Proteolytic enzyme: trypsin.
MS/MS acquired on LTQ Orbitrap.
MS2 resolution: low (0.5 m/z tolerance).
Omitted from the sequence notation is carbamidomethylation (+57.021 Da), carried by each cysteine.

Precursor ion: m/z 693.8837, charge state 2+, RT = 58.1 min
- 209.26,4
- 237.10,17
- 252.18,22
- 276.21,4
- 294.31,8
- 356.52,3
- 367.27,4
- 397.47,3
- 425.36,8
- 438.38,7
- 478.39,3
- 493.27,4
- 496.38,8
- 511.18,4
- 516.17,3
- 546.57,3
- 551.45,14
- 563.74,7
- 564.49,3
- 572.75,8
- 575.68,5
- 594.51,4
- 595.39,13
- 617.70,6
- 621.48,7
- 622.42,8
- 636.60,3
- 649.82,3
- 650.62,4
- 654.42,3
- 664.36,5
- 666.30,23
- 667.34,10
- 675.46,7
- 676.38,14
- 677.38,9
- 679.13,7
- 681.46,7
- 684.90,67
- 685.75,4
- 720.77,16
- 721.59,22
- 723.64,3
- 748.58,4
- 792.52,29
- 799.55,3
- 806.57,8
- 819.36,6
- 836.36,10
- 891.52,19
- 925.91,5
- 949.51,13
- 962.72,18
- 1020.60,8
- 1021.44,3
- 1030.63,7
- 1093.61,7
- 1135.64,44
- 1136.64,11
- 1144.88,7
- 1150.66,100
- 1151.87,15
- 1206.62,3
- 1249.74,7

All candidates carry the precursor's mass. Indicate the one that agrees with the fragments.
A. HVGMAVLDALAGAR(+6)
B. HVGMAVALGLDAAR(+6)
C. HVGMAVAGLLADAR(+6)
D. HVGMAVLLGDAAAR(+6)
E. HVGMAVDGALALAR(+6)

Best fit: C
b and y ions matched to peaks: 18 for A, 21 for B, 26 for C, 16 for D and 16 for E.

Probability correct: 99%
Matched peaks: 209.26 a2, 237.10 b2, 252.18 y2, 276.21 b3-H2O, 294.31 b3, 367.27 y3, 425.36 b4, 438.38 y4, 478.39 b5-H2O, 496.38 b5, 551.45 y5, 595.39 b6, 664.36 y6, 666.30 b7, 667.34 b7 13C, 684.90 precursor-H2O++, 721.59 y7, 792.52 y8, 836.36 b9, 891.52 y9, 949.51 b10, 962.72 y10, 1020.60 b11, 1021.44 b11 13C, 1093.61 y11, 1135.64 b12, 1136.64 b12 13C, 1150.66 y12, 1206.62 b13, 1249.74 y13